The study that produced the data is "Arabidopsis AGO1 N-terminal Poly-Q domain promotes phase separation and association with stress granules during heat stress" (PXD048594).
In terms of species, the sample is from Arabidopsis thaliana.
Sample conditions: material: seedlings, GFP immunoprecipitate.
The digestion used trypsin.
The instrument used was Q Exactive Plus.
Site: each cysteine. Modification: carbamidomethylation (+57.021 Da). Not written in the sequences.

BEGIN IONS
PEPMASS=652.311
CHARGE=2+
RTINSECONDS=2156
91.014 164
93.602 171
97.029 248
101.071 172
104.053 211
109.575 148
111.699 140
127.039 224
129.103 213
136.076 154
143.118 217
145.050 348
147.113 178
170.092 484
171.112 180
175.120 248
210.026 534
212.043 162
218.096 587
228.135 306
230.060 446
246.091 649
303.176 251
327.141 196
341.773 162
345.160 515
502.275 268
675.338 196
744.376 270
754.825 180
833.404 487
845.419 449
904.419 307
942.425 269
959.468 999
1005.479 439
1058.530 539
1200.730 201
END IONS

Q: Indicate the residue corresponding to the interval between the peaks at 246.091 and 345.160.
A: The peaks are 99.069 apart, matching valine (V) with residue mass 99.068.

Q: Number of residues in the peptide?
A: A total of 11 residues.

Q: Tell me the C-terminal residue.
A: R, arginine.

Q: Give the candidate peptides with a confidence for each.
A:
1. NMVNTNQAQQR | near certain, 99%

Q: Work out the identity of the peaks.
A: imm Q at 101.071, imm M at 104.053, y1 at 175.120, a2 at 218.096, b2 at 246.091, y2 at 303.176, b3 at 345.160, y4 at 502.275, y6 at 744.376, y7 at 845.419, y8 at 959.468, y9 at 1058.530